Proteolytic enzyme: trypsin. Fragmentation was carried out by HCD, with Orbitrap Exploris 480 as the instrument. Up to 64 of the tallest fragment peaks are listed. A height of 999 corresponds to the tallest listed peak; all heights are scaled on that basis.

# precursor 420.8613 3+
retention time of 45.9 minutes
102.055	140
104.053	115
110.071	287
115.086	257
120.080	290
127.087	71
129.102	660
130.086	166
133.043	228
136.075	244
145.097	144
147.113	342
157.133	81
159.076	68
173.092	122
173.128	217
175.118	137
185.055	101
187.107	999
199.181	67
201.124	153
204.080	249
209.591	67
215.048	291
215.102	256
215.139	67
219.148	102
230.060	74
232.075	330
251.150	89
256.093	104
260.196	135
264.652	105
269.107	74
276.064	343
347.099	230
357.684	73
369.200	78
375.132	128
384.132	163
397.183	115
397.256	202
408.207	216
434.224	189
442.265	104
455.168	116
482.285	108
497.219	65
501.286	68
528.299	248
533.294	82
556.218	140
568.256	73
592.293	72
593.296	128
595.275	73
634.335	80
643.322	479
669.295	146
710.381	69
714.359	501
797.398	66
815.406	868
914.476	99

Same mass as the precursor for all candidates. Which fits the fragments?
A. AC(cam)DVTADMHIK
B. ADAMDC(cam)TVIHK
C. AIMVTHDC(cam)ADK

Answer A: AC(cam)DVTADMHIK.

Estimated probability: 0.99
Peaks accounted for: [(104.05, "imm M"), (110.07, "imm H"), (129.10, "y_1-H2O"), (130.09, "y_1-NH3"), (133.04, "imm C(cam)"), (147.11, "y_1"), (204.08, "a_2"), (232.08, "b_2"), (260.20, "y_2"), (264.65, "y_4++"), (347.10, "b_3"), (357.68, "y_6++"), (375.13, "internal C(cam)DV"), (384.13, "internal DMH"), (397.18, "y_10+++"), (397.26, "y_3"), (408.21, "y_7++"), (455.17, "internal ADMH"), (497.22, "internal DMHI"), (528.30, "y_4"), (595.28, "y_10++"), (643.32, "y_5"), (714.36, "y_6"), (797.40, "y_7-H2O"), (815.41, "y_7"), (914.48, "y_8")]